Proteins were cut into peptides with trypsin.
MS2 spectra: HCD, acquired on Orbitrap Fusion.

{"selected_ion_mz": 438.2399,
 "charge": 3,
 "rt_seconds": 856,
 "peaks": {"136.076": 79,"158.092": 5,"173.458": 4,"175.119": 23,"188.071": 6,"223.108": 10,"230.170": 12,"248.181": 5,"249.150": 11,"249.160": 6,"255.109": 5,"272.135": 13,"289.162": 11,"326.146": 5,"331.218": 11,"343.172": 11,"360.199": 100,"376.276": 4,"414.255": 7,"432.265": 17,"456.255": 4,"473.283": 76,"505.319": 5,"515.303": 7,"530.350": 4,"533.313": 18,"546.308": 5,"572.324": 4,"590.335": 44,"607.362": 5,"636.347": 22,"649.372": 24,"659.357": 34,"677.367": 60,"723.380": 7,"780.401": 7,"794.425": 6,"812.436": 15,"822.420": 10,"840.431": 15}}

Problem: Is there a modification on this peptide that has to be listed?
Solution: Yes, the peptide bears a TMT 6/10/11-plex tag on the N-terminus.

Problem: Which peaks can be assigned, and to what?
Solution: 175.12 -> y1 | 289.16 -> y2 | 360.20 -> y3 | 473.28 -> y4 | 636.35 -> y5 | 723.38 -> y6 | 780.40 -> y7 | 331.22 -> b1 | 432.27 -> b2 | 533.31 -> b3 | 590.34 -> b4 | 677.37 -> b5 | 840.43 -> b6 | 158.09 -> y1-NH3 | 272.14 -> y2-NH3 | 343.17 -> y3-NH3 | 456.26 -> y4-NH3 | 414.26 -> b2-H2O | 515.30 -> b3-H2O | 572.32 -> b4-H2O | 659.36 -> b5-H2O | 822.42 -> b6-H2O | 505.32 -> a3 | 649.37 -> a5 | 812.44 -> a6 | 136.08 -> immonium Y | 230.17 -> cleaved tag

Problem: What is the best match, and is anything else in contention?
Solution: (tmt)-TTTGSYIANR (prob. 0.99)